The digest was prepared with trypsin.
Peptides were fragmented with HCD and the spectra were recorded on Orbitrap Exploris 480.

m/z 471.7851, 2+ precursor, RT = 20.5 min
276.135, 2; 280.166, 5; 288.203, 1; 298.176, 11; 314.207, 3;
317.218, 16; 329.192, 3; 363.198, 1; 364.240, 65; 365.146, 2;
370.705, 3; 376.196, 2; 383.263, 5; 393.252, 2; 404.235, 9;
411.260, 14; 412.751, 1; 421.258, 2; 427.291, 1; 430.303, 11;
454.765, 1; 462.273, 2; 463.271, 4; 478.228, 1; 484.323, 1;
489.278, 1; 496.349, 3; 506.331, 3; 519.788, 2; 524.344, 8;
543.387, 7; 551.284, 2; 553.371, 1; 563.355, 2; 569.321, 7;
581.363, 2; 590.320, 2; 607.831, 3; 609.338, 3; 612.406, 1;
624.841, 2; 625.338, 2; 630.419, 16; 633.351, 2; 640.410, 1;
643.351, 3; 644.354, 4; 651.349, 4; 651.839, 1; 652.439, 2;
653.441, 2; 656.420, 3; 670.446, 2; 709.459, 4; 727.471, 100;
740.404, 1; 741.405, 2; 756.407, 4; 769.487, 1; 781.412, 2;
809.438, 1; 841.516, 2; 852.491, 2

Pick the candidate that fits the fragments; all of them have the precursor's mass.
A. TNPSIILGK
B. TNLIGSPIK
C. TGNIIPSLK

Final answer: A, TNPSIILGK.

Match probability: 99%
Peak labels:
y3: 317.218
y4: 430.303
y5: 543.387
y6: 630.419
y7: 727.471
y7++: 364.240
y8: 841.516
y8++: 421.258
y6-H2O: 612.406
y7-H2O: 709.459
y8-NH3++: 412.751
p-NH3++: 463.271
int. PSI-H2O: 280.166
int. PSI: 298.176
int. SII: 314.207
int. PSII: 411.260
int. SIIL: 427.291
int. PSIIL: 524.344
int. PSIILG: 581.363